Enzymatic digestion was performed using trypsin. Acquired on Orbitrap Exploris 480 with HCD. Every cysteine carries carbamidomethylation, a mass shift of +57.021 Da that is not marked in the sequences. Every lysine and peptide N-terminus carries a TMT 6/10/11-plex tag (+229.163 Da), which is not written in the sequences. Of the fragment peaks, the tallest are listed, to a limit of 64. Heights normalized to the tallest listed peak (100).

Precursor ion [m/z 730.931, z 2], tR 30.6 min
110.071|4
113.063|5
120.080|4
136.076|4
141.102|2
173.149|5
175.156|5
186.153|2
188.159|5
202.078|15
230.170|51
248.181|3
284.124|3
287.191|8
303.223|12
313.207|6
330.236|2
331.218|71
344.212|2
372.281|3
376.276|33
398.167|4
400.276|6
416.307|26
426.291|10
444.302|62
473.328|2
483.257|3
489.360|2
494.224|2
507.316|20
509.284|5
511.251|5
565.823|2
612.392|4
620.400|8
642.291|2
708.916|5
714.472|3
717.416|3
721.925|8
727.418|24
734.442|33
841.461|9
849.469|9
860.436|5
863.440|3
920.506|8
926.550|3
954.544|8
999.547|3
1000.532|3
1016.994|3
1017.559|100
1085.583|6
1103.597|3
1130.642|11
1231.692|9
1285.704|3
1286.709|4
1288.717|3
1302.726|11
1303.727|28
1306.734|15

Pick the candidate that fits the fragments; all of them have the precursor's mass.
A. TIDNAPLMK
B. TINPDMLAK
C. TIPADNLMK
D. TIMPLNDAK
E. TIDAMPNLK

C, sequence TIPADNLMK. The number of matched b and y ions is 12 for A, 8 for B, 17 for C, 8 for D and 9 for E.

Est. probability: 0.99
Fragment ions: 230.170 tag ion; 284.124 internal-PAD; 303.223 a_1; 331.218 b_1; 376.276 y_1; 398.167 internal-PADN; 416.307 a_2; 426.291 b_2-H2O; 444.302 b_2; 507.316 y_2; 509.284 y_7++; 511.251 internal-PADNL; 565.823 y_8++; 612.392 b_4; 620.400 y_3; 642.291 internal-PADNLM; 717.416 y_4-NH3; 721.925 parent-H2O++; 727.418 b_5; 734.442 y_4; 841.461 b_6; 849.469 y_5; 920.506 y_6; 926.550 a_7; 954.544 b_7; 999.547 y_7-H2O; 1000.532 y_7-NH3; 1017.559 y_7; 1085.583 b_8; 1130.642 y_8